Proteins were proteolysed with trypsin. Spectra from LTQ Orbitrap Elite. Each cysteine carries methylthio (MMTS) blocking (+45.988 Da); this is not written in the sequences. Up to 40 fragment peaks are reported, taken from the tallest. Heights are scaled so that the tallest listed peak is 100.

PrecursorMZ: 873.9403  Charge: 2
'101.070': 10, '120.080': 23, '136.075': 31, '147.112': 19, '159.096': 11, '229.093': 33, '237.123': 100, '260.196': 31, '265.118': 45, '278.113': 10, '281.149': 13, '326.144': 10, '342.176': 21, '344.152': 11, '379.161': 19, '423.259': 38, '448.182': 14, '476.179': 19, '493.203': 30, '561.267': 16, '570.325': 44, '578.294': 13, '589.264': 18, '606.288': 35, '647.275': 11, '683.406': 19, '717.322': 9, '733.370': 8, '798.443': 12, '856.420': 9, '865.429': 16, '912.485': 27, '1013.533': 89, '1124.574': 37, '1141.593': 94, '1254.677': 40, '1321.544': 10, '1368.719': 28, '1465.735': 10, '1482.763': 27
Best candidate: TYNNLQTNDIFYLK
Posterior probability: 0.99
Mods: none | Formula: C80H119N19O25 | Mass error: +2.1 ppm | Intensity explained: 90% | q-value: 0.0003 | Precursor neutral mass: 1745.866 Da | Order taken from the database: T1-Y2
Annotated peaks:
147.11 → y1
260.20 → y2
423.26 → y3
570.33 → y4
683.41 → y5
798.44 → y6
912.49 → y7
1013.53 → y8
1141.59 → y9
1254.68 → y10
1368.72 → y11
1482.76 → y12
265.12 → b2
379.16 → b3
493.20 → b4
606.29 → b5
1124.57 → y9-NH3
1465.74 → y12-NH3
733.37 → y12-NH3^2
476.18 → b4-NH3
589.26 → b5-NH3
717.32 → b6-NH3
237.12 → a2
578.29 → a5
865.43 → precursor-NH3^2
229.09 → internal NN
278.11 → internal YN
342.18 → internal NNL
101.07 → imm. Q
120.08 → imm. F
136.08 → imm. Y